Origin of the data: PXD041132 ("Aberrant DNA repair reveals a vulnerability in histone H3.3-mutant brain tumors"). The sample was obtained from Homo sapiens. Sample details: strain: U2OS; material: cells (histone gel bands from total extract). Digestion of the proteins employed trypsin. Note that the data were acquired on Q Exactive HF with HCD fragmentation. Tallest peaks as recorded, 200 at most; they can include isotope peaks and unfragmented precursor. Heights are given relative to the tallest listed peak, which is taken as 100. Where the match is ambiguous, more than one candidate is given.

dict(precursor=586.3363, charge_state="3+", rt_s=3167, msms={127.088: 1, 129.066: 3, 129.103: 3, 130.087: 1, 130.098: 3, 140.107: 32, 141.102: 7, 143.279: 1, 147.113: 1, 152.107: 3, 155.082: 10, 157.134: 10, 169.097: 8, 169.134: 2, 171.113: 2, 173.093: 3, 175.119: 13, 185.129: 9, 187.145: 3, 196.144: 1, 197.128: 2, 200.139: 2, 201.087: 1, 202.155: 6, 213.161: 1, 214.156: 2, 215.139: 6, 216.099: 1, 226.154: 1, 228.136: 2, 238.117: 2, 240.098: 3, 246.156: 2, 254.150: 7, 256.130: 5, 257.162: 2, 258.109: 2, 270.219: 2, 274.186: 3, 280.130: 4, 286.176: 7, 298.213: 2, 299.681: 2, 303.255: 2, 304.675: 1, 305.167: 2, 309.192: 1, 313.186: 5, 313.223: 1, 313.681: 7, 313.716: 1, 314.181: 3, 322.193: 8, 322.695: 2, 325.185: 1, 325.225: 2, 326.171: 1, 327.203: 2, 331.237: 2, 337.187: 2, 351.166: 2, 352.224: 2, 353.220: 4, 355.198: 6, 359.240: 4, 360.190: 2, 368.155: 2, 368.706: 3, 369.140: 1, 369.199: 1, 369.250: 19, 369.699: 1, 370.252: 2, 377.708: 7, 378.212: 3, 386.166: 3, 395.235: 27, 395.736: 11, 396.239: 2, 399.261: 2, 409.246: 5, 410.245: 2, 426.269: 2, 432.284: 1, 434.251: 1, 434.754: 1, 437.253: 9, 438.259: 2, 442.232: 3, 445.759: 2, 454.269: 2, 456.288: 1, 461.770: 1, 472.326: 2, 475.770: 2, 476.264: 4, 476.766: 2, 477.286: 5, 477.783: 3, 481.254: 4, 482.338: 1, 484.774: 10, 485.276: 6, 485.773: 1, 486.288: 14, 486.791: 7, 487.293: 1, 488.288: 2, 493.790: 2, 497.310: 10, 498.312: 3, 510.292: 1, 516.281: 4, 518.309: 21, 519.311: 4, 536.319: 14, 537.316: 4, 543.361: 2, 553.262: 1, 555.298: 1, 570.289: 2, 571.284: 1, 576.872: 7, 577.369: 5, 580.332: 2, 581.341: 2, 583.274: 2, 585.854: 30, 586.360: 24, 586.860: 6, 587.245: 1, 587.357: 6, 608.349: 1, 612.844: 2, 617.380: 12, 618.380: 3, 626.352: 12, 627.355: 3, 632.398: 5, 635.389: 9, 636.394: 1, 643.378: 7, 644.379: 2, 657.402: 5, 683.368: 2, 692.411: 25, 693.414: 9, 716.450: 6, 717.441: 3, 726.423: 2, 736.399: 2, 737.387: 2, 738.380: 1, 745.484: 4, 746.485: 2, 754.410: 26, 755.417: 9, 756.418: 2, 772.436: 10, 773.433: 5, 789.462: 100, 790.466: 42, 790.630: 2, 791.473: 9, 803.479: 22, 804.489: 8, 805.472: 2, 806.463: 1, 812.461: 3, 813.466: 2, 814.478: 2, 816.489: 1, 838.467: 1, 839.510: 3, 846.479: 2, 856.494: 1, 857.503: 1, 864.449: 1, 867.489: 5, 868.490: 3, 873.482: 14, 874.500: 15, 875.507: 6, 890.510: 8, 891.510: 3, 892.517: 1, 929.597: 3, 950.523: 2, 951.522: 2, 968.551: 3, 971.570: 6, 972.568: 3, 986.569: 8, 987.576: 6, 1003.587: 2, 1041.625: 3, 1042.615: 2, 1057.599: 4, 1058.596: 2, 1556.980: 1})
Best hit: [+56.0262]-KK[+56.0262]QEQLTPGVVYVR
Probability: 0.75
Could also be: K[+56.0262]K[+56.0262]QEQLTPGVVYVR, 0.15
The fragments leave the site open.
Protein match: MKI67 FHA domain-interacting nucleolar phosphoprotein (NIFK, Q9BYG3)
Matched peaks (best match): y1 at 175.119 | y2 at 274.186 | y3 at 437.253 | y4 at 536.319 | y5 at 635.389 | y6 at 692.411 | y7 at 789.462 | y7 2+ at 395.235 | y8 at 890.510 | y8 2+ at 445.759 | y9 at 1003.587 | b1 at 185.129 | b2 at 369.250 | b3 at 497.310 | b4 at 626.352 | b4 2+ at 313.681 | b5 at 754.410 | b5 2+ at 377.708 | b6 at 867.489 | b6 2+ at 434.251 | b7 at 968.551 | b7 2+ at 484.774 | y2-NH3 at 257.162 | y4-H2O at 518.309 | y7-NH3 at 772.436 | y8-NH3 at 873.482 | y9-NH3 at 986.569 | y9-NH3 2+ at 493.790 | b2-NH3 at 352.224 | b4-H2O 2+ at 304.675 | b4-NH3 2+ at 305.167 | b5-H2O at 736.399 | b5-NH3 at 737.387 | b5-H2O 2+ at 368.706 | b5-NH3 2+ at 369.199 | b7-H2O at 950.523 | b7-H2O 2+ at 475.770 | b7-NH3 2+ at 476.264 | a1 at 157.134 | precursor-H2O 3+ at 580.332 | int. PG-CO at 127.088 | int. PG at 155.082 | int. LT-CO at 187.145 | int. LT-H2O at 197.128 | int. LT at 215.139 | int. TPG-H2O at 238.117 | int. QE-H2O at 240.098 | int. PGV at 254.150 | int. TPG at 256.130 | int. QE at 258.109 | int. K[+56.0262]Q at 313.186 | int. PGVV at 353.220 | int. TPGV at 355.198 | int. QEQ-H2O at 368.155 | int. QEQ at 386.166 | int. K[+56.0262]QE at 442.232 | int. PGVVY at 516.281 | int. K[+56.0262]QEQ at 570.289 | b4 2+ iso1 at 314.181 | b2 iso1 at 370.252 | b5 2+ iso1 at 378.212 | y7 2+ iso1 at 395.736 | y7 2+ iso2 at 396.239 | b6 2+ iso1 at 434.754 | y3 iso1 at 438.259 | b7-NH3 2+ iso1 at 476.766 | b7 2+ iso1 at 485.276 | b3 iso1 at 498.312 | y4-H2O iso1 at 519.311 | b4 iso1 at 627.355 | y5 iso1 at 636.394 | y6 iso1 at 693.414 | b5 iso1 at 755.417 | b5 iso2 at 756.418 | y7-NH3 iso1 at 773.433 | y7 iso1 at 790.466 | y7 iso2 at 791.473 | b6 iso1 at 868.490 | y8 iso1 at 891.510 | y8 iso2 at 892.517 | b7-H2O iso1 at 951.522 | y9-NH3 iso1 at 987.576